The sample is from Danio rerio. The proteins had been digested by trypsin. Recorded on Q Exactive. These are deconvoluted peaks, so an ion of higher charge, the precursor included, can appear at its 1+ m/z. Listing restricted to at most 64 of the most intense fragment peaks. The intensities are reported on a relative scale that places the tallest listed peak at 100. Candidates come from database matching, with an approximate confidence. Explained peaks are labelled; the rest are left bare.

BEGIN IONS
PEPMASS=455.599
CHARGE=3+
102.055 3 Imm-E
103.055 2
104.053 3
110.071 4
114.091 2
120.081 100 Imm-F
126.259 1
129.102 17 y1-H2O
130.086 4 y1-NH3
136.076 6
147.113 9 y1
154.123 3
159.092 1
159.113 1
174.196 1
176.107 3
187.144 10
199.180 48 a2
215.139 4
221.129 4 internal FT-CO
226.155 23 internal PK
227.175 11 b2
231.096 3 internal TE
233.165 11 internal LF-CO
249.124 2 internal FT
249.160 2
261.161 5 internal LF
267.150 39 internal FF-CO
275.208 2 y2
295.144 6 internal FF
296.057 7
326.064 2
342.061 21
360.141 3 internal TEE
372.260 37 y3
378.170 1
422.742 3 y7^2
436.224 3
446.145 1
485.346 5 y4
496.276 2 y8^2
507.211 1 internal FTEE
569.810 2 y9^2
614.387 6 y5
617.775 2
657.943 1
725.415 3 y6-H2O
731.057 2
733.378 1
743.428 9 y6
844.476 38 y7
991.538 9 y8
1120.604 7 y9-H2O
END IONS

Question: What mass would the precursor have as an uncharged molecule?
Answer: Result 1363.775 Da; calc: (m/z − 1.00728) × 3.

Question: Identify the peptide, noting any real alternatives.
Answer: LLFFTEELPKK
Est. probability: 99%

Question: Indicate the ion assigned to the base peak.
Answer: The ion Imm-F accounts for m/z 120.081: the immonium ion of phenylalanine.

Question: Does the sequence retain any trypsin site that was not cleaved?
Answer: 1 (after K10).

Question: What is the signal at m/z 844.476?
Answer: m/z 844.476 is y7: the last 7 residues (TEELPKK), charge 1+.